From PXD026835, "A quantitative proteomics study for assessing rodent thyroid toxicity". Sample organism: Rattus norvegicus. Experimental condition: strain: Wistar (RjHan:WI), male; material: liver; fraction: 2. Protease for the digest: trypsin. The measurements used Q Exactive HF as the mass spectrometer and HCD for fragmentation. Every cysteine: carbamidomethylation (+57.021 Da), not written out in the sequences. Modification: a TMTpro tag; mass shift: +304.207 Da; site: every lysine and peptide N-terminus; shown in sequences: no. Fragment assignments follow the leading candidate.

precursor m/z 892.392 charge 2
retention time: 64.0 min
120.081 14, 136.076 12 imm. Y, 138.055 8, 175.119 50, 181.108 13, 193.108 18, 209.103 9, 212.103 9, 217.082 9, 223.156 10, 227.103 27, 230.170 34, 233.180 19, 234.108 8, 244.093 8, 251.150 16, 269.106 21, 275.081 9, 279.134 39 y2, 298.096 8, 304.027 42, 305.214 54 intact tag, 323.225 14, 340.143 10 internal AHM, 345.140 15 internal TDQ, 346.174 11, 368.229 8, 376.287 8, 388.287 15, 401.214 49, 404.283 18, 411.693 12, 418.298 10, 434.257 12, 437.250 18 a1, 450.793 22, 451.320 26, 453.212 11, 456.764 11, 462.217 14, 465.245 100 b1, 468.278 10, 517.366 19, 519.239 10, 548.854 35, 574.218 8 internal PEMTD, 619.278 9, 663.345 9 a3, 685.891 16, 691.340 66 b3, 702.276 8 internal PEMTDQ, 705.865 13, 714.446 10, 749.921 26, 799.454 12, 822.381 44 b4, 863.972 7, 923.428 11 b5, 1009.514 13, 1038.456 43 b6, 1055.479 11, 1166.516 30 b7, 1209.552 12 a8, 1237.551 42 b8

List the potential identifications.
CPEMTDQAHMPY
Confidence in the match: 99%
Competing matches: none

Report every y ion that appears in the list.
y2.

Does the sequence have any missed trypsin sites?
No.